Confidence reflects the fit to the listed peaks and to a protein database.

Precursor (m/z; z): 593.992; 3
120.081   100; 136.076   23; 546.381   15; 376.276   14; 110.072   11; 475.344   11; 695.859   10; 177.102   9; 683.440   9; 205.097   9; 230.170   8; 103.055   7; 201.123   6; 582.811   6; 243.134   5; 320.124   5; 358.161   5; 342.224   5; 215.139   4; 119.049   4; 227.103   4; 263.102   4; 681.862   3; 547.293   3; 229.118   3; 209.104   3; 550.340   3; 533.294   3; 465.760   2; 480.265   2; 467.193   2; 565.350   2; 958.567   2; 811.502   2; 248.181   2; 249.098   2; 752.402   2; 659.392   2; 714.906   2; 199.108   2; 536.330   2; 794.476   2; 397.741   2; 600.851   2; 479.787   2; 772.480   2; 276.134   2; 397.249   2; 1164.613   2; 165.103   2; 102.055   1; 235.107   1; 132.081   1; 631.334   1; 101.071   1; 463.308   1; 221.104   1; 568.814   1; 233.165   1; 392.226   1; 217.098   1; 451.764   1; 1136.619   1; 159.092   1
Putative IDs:
1. FGFDIELFQHAVK[+229.1629] (confident)
Modified residues: a TMT 6/10/11-plex tag on K13; Chemical formula: C83[13C]4H127N18[15N]O21; Theoretical neutral mass: 1778.9558 Da; Observed mass: 1778.954 Da; Order taken from the database: F1-G2
Peak identities:
imm(F)	120.081
y(3)	546.381
y(1)	376.276
imm(H)	110.072
y(2)	475.344
a(2)	177.102
y(4)	683.440
b(2)	205.097
whole tag	230.170
DI-CO internal	201.123
IE internal	243.134
GFD internal	320.124
DIE internal	358.161
y(4)++	342.224
IE-CO internal	215.139
FD internal	263.102
DI internal	229.118
HA internal	209.104
b(4)	467.193
y(6)	958.567
y(5)	811.502
y(10)++	714.906
y(7)++	536.330
y(5)-NH3	794.476
y(5)-NH3++	397.741
y(8)++	600.851
y(6)++	479.787
FQ internal	276.134
imm(E)	102.055
FD-CO internal	235.107
imm(Q)	101.071

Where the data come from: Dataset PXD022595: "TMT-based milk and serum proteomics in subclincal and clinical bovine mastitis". The sample comes from Bos taurus. The sample: material: serum. The protease here was trypsin. The experiment used Q Exactive as its mass spectrometer.